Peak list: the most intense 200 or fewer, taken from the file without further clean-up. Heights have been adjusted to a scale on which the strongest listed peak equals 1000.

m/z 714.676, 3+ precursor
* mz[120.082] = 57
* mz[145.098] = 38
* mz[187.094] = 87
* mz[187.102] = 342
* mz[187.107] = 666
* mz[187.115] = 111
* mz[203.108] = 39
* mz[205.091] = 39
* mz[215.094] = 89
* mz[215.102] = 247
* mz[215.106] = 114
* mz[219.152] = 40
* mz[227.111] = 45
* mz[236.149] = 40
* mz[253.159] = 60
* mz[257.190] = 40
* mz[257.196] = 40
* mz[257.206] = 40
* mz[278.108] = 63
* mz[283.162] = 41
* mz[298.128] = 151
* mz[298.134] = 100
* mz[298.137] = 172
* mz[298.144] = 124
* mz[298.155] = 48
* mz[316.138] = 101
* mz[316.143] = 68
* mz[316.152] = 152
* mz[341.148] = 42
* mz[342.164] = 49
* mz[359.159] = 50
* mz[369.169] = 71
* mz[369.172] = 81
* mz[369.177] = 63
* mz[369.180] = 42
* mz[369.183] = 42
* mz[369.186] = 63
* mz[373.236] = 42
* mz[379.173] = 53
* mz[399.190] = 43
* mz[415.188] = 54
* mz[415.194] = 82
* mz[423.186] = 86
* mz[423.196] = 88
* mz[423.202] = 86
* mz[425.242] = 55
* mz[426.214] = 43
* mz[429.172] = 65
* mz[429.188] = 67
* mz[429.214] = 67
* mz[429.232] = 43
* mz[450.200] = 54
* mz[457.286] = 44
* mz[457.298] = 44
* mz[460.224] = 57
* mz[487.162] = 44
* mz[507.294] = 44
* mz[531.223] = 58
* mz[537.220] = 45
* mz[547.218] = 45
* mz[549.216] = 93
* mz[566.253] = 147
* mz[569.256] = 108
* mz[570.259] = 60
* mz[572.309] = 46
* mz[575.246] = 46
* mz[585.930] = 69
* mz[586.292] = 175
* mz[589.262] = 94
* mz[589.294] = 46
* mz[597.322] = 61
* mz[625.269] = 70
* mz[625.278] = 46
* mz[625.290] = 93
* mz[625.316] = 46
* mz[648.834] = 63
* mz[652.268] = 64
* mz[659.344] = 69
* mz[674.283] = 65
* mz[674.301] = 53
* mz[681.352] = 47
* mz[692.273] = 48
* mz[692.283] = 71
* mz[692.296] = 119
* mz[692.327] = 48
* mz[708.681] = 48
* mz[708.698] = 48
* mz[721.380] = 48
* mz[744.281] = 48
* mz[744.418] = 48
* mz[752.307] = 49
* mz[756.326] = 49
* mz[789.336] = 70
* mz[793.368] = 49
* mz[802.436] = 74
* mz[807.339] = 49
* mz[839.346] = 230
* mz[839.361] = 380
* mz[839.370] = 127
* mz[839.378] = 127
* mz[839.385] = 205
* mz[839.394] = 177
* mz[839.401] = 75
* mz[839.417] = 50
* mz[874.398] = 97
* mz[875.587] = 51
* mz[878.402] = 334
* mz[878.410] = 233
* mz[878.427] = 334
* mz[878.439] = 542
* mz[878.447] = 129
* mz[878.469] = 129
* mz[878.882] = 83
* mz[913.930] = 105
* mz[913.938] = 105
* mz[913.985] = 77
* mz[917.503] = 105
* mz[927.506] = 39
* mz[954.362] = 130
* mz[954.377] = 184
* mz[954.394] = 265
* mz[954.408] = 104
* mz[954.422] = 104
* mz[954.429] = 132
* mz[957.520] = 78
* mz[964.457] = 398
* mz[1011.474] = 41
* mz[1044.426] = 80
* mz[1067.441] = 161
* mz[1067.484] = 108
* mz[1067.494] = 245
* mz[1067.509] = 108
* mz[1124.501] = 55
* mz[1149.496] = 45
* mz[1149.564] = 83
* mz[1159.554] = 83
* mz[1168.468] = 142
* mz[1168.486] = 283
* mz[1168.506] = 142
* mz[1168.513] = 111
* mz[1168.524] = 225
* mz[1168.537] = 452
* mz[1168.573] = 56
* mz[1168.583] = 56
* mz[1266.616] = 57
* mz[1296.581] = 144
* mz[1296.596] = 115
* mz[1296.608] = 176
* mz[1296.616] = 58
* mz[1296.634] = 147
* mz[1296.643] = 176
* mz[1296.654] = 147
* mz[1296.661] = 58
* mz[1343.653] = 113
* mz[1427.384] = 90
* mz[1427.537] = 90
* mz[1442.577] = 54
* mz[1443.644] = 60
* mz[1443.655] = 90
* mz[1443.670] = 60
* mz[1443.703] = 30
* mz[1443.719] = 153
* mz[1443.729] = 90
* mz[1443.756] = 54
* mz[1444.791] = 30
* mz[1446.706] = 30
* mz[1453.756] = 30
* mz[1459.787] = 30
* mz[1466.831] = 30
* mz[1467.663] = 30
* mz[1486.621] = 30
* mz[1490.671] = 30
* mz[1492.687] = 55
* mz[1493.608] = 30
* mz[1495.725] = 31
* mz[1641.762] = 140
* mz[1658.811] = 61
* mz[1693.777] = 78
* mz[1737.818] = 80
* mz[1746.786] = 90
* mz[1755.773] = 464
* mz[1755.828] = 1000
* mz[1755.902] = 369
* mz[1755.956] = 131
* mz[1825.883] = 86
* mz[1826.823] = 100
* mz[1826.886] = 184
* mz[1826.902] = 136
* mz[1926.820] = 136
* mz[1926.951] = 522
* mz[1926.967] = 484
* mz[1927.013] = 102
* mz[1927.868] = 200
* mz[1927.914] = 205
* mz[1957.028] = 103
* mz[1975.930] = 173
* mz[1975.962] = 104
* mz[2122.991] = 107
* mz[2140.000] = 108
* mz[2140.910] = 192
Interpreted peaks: 566.253 y4 | 839.370 y6 +SW | 954.394 y7 +D | 1067.484 y8 +L | 1168.524 y9 +T | 1296.634 y10 +K | 1443.719 y11 +F | 1658.811 y13 +NT | 1755.828 y14 +P | 878.427 y14++ | 1826.886 y15 +A | 913.938 y15++ | 1927.914 y16 +T | 964.457 y16++ | 215.102 b2 +DV | 316.152 b3 +T | 1641.762 y13-NH3 | 1737.818 y14-H2O | 298.137 b3-H2O | 369.172 b4-H2O | 586.292 b11-NH3++ | 187.107 a2 | 708.681 precursor-H2O+++ | 120.082 imm(F)
Leading candidate: DVTAPNTFKTLDSWRDEF
Confidence: 99%
Theoretical neutral mass: 2141.0065 Da
Share of listed intensity explained: 23%
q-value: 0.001
Protein match: Ras-related protein Rab-7a (RAB7A, P51149)
Measured neutral mass: 2141.006 Da
Residues whose order the peaks leave open: D1-V2, N6-T7, S13-W14, R15-F18

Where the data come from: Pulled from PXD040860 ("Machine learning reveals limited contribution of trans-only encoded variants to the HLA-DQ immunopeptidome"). This one is from Homo sapiens. The sample: run type: fraction series; strain: IHW09052; material: HLA-homozygous B lymphoblastoid cells; medium: RPMI with 15% fetal bovine serum and sodium pyruvate; extract: HLA-DQ-bound peptides (SPVL3 antibody affinity eluate); fraction: RP-HPLC fraction 24. Protease: none. Mass spectrometer used: TripleTOF 5600.